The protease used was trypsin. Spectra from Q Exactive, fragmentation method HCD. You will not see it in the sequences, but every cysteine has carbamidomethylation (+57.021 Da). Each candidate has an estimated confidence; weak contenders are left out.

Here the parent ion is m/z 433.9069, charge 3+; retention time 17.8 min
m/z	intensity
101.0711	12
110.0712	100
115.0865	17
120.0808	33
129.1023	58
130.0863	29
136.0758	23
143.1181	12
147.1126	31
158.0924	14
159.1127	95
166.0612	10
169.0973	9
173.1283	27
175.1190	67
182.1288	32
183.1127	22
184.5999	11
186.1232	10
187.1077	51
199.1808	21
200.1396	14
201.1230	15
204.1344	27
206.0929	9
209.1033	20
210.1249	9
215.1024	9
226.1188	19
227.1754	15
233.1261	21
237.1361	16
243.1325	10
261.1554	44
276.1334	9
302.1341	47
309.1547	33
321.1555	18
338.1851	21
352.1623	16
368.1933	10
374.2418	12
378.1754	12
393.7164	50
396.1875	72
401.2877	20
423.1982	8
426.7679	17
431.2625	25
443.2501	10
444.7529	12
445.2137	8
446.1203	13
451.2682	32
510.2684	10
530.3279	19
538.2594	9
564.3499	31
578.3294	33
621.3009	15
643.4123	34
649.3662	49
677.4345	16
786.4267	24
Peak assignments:
110.0712 immonium H
120.0808 immonium F
129.1023 y1-18
130.0863 y1-17
147.1126 y1
173.1283 a2
183.1127 b2-18
186.1232 y2-18
187.1077 y2-17
201.1230 b2
204.1344 y2
261.1554 y3
276.1334 int. AFG
302.1341 int. SVD
352.1623 int. DVH
374.2418 y4
393.7164 y8^2
423.1982 int. DVHA
431.2625 y5
443.2501 y9^2
578.3294 y6
649.3662 y7
786.4267 y8
Plausible peptides: {"ISVDVHAFGLGGK": "99%"}
PTMs: none; Molecular formula: C59H94N16O17; Matched intensity: 46%; Backbone bonds with an ion: 10 of 12; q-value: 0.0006